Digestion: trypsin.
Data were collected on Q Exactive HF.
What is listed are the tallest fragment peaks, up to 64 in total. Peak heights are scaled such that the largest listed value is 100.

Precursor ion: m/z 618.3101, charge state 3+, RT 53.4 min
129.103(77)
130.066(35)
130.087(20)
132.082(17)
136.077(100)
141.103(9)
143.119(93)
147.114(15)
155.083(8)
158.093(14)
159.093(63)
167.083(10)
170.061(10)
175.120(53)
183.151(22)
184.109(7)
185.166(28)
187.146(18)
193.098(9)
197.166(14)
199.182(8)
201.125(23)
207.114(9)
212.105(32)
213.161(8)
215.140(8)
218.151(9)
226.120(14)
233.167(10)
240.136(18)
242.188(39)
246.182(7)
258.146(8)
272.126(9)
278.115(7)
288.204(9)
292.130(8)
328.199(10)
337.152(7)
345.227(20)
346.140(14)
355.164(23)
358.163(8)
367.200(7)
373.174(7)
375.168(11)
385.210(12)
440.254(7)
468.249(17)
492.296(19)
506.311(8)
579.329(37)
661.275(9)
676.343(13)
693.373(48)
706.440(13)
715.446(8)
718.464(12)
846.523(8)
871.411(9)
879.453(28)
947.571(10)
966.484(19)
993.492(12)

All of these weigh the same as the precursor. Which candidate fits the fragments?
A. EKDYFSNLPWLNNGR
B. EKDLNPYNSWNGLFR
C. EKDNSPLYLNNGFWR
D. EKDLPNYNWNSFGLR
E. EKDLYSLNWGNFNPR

The answer is D, EKDLPNYNWNSFGLR.

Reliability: 99%
Matched peaks: 175.120 y1, 288.204 y2, 345.227 y3, 492.296 y4, 579.329 y5, 693.373 y6, 879.453 y7, 993.492 y8, 258.146 b2, 373.174 b3, 158.093 y1-NH3, 328.199 y3-NH3, 676.343 y6-NH3, 240.136 b2-H2O, 355.164 b3-H2O, 468.249 b4-H2O, 184.109 int(PN-CO), 212.105 int(PN), 278.115 int(NY), 292.130 int(SFG), 375.168 int(PNY), 136.077 Y immonium, 159.093 W immonium